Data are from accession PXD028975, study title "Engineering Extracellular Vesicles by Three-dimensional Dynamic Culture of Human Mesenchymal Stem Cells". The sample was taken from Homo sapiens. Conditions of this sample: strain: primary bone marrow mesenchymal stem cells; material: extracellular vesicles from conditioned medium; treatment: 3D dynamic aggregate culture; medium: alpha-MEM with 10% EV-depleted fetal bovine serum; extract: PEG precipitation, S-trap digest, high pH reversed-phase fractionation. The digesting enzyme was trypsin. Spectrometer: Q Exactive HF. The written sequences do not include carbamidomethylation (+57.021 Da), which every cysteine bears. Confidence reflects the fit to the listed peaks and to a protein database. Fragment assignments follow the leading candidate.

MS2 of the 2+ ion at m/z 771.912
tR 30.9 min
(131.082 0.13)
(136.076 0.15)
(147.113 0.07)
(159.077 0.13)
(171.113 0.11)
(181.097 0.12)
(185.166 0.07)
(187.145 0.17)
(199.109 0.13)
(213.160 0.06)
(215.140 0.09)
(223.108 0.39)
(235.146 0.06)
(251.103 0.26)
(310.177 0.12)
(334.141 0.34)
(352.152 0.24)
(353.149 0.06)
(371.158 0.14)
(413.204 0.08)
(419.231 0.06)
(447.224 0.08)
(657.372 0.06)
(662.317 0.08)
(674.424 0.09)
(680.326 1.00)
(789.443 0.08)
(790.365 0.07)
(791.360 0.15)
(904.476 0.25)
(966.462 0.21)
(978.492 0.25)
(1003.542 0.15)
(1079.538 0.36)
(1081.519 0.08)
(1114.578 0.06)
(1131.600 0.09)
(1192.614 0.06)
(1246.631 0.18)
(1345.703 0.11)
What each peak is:
657.372  y(6)
213.160  b(2)
310.177  b(3)-H2O
185.166  a(2)
Proposed peptides: {"VIDASTAIDAPSNLR": "toss-up"}